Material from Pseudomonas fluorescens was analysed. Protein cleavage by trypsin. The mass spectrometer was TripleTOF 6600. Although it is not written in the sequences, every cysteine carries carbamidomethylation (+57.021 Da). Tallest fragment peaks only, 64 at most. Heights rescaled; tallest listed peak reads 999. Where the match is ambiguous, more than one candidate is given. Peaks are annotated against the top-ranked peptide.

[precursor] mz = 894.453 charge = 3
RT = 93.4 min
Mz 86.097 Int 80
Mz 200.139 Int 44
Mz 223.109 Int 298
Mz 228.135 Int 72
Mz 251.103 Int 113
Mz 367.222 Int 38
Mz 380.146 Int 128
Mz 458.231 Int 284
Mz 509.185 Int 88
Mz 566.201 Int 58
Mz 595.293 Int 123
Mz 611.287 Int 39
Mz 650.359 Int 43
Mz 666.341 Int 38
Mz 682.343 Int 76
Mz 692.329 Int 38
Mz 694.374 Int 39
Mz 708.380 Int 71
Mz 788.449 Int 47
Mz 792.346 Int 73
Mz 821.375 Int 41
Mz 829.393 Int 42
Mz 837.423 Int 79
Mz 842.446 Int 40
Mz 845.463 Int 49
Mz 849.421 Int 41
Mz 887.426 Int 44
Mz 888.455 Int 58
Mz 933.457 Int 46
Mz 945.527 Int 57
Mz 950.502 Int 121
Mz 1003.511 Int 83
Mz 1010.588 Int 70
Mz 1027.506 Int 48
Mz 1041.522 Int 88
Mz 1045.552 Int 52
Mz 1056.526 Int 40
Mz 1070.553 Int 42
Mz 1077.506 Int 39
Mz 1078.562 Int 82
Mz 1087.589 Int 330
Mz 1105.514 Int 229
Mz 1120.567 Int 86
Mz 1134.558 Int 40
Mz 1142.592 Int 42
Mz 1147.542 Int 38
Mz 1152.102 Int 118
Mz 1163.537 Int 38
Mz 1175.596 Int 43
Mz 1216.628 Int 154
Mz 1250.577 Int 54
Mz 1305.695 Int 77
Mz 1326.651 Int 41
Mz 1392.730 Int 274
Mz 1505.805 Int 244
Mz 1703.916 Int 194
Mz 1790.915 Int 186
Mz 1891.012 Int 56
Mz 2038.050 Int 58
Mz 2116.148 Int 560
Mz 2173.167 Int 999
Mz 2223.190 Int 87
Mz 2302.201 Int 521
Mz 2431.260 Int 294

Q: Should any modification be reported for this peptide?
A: No, there is none to report.

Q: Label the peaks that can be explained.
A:
| m/z | ion |
|---|---|
| 458.231 | y4+ |
| 595.293 | y5+ +H |
| 708.380 | y6+ +L |
| 837.423 | y7+ +E |
| 950.502 | y8+ +L |
| 1078.562 | y9+ +Q |
| 1305.695 | y11+ +NL |
| 1392.730 | y12+ +S |
| 1505.805 | y13+ +L |
| 1703.916 | y15+ +VV |
| 945.527 | y17++ +SV |
| 2116.148 | y19+ +PE |
| 2173.167 | y20+ +G |
| 2302.201 | y21+ +E |
| 2431.260 | y22+ +E |
| 251.103 | b2+ +SY |
| 380.146 | b3+ +E |
| 509.185 | b4+ +E |
| 566.201 | b5+ +G |
| 1142.592 | y21-H2O++ |
| 1152.102 | b21-H2O++ |
| 223.109 | a2+ |
| 888.455 | prec-H2O+++ |
| 200.139 | NL-CO internal |
| 228.135 | NL internal |
| 86.097 | imm. L/I |

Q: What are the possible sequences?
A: SYEEGPESVVVLSNLQLELHPGER
Certainty: very strong

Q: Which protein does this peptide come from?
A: Lipoprotein-releasing system ATP-binding protein LolD (lolD, C3K4W5), residues 15 to 38.

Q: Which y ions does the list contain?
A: y4, y5, y6, y7, y8, y9, y11, y12, y13, y15, y17, y19, y20, y21 and y22.

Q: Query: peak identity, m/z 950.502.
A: The annotation at m/z 950.502 is y8+, which stands for the last 8 residues (LELHPGER), charge 1+.